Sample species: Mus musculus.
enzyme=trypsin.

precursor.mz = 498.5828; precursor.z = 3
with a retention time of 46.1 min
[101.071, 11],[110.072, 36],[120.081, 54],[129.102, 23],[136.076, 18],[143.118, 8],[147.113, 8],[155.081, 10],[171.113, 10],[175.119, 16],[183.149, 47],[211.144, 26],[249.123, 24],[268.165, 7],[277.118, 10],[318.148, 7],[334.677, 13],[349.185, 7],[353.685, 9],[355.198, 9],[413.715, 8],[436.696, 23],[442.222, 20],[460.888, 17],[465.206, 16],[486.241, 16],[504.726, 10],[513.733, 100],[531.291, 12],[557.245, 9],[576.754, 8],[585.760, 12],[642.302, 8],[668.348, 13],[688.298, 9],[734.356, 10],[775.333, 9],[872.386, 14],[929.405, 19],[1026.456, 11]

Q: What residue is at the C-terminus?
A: Arginine, written R.

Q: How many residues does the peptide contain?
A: 15 residues long.

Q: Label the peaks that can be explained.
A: 175.119 = y1 +R, 349.185 = y3 +SS, 486.241 = y4 +H, 688.298 = y6 +SD, 775.333 = y7 +S, 872.386 = y8 +P, 436.696 = y8++, 929.405 = y9 +G, 465.206 = y9++, 1026.456 = y10 +P, 513.733 = y10++, 557.245 = y11++ +S, 585.760 = y12++ +G, 642.302 = y13++ +L, 460.888 = y14+++ +P, 211.144 = b2 +LP, 504.726 = y10-H2O++, 576.754 = y12-H2O++, 183.149 = a2, 143.118 = LG-CO internal, 155.081 = PG internal, 171.113 = LG internal, 268.165 = PLG internal, 355.198 = PLGS internal, 110.072 = immonium H

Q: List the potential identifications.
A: {"LPLGSPGPSSDHSSR": 0.99}